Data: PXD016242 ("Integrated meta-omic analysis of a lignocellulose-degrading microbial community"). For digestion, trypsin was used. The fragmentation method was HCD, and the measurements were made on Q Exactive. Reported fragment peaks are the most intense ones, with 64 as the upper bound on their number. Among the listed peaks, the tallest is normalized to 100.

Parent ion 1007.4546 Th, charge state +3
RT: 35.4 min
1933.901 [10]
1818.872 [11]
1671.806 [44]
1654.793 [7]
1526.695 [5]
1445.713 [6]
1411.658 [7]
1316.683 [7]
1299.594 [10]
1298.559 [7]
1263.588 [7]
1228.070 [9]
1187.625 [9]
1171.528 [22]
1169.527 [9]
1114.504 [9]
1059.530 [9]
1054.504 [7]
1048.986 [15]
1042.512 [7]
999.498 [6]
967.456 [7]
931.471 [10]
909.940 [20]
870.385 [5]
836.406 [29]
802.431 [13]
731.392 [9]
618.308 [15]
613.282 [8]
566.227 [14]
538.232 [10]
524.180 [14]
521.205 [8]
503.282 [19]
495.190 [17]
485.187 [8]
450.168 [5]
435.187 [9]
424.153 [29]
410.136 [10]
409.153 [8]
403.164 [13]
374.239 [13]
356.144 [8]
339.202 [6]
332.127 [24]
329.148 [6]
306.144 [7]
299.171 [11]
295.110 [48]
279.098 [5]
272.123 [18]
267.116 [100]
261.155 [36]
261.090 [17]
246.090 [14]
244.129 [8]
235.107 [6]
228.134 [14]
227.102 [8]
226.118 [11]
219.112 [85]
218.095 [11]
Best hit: YMEAAINMYDFPEEEKQEALDEINK
Certainty: 0.99
Modified residues: none
Formula: C132H198N30O47S2
Calculated mass: 3019.3467 Da
Intensity explained: 78%
Backbone bonds with an ion: 20 of 24
Protein: Copper amine oxidase-like domain-containing protein (Cthe_1912, A3DGQ2)
Position in protein: 254-278
Neutral mass: 3019.342 Da
Residues whose order the peaks leave open: Y1-M2, P12-E13, N24-K25
What each peak is: y2 (261.155), y3 (374.239), y4 (503.282), y5 (618.308), y6 (731.392), y7 (802.431), y8 (931.471), y9 (1059.530), y10 (1187.625), y12 (1445.713), y14 (1671.806), y14^2 (836.406), y15 (1818.872), y15^2 (909.940), y16 (1933.901), y16^2 (967.456), y17^2 (1048.986), y18^2 (1114.504), y19^2 (1171.528), y20^2 (1228.070), y21^2 (1263.588), b2 (295.110), b3 (424.153), b4 (495.190), b5 (566.227), y2-NH3 (244.129), y9-NH3 (1042.512), a2 (267.116), a5 (538.232), int(NM-CO) (218.095), int(PE) (227.102), int(IN) (228.134), int(NM) (246.090), int(ME) (261.090), int(EAA) (272.123), int(YD) (279.098), int(AIN) (299.171), int(QEA) (329.148), int(MEA) (332.127), int(PEE) (356.144), int(MEAA) (403.164), int(NMY) (409.153), int(MYD) (410.136), int(PEEE) (485.187), int(NMYD) (524.180), int(PEEEK) (613.282)